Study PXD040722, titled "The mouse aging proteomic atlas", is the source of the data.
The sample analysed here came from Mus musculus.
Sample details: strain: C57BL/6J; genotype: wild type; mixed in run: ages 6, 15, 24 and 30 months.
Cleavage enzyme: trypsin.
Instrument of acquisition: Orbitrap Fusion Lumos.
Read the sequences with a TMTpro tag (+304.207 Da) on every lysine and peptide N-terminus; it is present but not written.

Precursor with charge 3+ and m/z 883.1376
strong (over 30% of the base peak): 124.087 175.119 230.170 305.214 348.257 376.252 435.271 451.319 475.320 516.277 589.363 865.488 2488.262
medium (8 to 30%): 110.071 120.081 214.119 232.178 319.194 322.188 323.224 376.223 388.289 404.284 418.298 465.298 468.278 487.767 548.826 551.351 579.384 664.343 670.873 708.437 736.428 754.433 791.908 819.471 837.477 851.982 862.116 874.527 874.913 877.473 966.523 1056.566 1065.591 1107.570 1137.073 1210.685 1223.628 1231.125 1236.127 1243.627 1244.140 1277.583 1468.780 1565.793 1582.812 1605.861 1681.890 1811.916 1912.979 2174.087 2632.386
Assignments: y1 +R (175.119); y2 +F (322.188); y3 +I (435.271); y5 +ND (664.343); y6^2+ +K (548.826); y7 +N (1210.685); y9 +EE (1468.780); y10 +N (1582.812); y10^2+ (791.908); y11 +V (1681.890); b1 +A (376.252); b2 +V (475.320); b3 +N (589.363); b4 +F (736.428); b5 +T (837.477); b6 +E (966.523); b7 +V (1065.591); y10-17 (1565.793); b5-18 (819.471); a1 (348.257); a4 (708.437); internal VN (214.119); imm F (120.081); intact tag (305.214)
Assignment: AVNFTEVNEENKNDIFR
Confidence: 99%
PTMs: only the fixed ones
Molecular formula: C104[13C]14H185N27[15N]4O37
Theoretical neutral mass: 2646.3899 Da
Explained intensity: 48%
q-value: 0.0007
Protein match: Rho GTPase-activating protein 29 (Arhgap29, Q8CGF1)
Position in protein: 114-130
Taxon: Mus musculus
Precursor neutral mass: 2646.391 Da
Order not shown by the fragments: N13-D14